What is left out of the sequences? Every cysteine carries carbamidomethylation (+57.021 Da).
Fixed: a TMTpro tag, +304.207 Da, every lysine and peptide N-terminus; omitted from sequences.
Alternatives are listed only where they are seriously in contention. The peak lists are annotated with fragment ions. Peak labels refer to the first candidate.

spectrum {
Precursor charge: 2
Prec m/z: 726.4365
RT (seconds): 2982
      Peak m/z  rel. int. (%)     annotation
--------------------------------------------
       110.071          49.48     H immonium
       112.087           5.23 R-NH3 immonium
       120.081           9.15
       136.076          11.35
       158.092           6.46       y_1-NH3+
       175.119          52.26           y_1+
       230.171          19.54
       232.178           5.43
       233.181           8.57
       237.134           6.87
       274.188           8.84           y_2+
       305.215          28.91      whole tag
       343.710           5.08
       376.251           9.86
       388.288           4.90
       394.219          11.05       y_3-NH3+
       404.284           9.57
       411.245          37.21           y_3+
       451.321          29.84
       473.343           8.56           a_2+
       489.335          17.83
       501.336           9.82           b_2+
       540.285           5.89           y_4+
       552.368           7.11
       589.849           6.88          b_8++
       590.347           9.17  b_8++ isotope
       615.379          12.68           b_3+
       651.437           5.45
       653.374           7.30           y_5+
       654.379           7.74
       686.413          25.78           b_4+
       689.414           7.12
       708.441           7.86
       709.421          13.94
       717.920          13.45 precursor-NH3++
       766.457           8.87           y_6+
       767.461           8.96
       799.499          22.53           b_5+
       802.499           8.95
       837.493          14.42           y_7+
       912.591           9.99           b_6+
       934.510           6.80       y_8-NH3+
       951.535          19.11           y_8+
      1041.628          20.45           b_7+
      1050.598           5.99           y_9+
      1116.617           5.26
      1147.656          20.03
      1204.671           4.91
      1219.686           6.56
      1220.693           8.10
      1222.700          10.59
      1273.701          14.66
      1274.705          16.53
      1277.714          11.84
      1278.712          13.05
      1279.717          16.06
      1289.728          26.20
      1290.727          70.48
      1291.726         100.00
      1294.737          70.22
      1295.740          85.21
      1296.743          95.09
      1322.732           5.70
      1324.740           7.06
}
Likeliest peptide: PVNAIIEHVR
ID confidence: confident, 99%
Mods: only the fixed ones; Formula: C59[13C]7H111N17[15N]2O17; Calculated monoisotopic mass: 1450.8581 Da; Cleavages seen: 9 of 9; Source protein: Staphylococcal nuclease domain-containing protein 1 (SND1, Q7KZF4); Location: 194-203; Protein's organism: Homo sapiens

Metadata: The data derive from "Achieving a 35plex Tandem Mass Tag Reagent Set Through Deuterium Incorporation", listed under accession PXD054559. Species: Homo sapiens. Cell lysis in 8 M urea/EPPS, reduction (TCEP), alkylation (iodoacetamide), chloroform-methanol precipitation, Lys-C/trypsin digestion, TMTpro/TMTproD labelling with bridge channel, pooling, Sep-Pak desalting; Orbitrap Exploris 480 / Eclipse LC-MS/MS. Sample details: material: cells. Digestion protease: trypsin. The spectra were recorded with HCD fragmentation.